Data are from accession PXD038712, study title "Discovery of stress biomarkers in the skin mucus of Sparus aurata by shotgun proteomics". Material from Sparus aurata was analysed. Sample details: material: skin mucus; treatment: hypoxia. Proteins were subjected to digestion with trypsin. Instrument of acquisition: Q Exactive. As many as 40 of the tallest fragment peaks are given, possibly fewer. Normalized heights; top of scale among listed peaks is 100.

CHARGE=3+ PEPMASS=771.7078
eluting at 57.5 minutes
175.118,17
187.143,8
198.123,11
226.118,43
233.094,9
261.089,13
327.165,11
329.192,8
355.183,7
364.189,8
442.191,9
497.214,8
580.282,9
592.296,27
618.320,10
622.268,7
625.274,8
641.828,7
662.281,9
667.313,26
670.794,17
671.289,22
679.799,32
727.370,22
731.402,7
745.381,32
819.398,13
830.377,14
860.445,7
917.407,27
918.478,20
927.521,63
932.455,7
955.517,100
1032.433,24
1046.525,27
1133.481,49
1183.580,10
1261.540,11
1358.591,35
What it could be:
1. IRTEASSPLPQTDSYSYNQR, secure, 99%
PTMs: none; Theoretical neutral mass: 2312.1033 Da; Explained intensity: 74%; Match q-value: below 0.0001; Protein: Protein phosphatase 1, regulatory subunit 13 like (ppp1r13l, A0A671XLK4); Position in protein: 125-144; Precursor neutral mass: 2312.102 Da
Fragment assignments:
ion	m/z
y1	175.12
y4	580.28
y5	667.31
y6	830.38
y7	917.41
y8	1032.43
y9	1133.48
y10	1261.54
y11	1358.59
y11++	679.80
b7	745.38
b9	955.52
y10-H2O++	622.27
y11-H2O++	670.79
y11-NH3++	671.29
b7-H2O	727.37
b7-H2O++	364.19
a9	927.52
int(PQ-CO)	198.12
int(PQ)	226.12
int(PQT)	327.17
int(PQTD)	442.19
Likely co-fragmented peptide: MEVHQVEMEGVVR [z=2] - b2 261.09, b4 497.21, b5 625.27, y7 819.40, y9 1046.53, y10 1183.58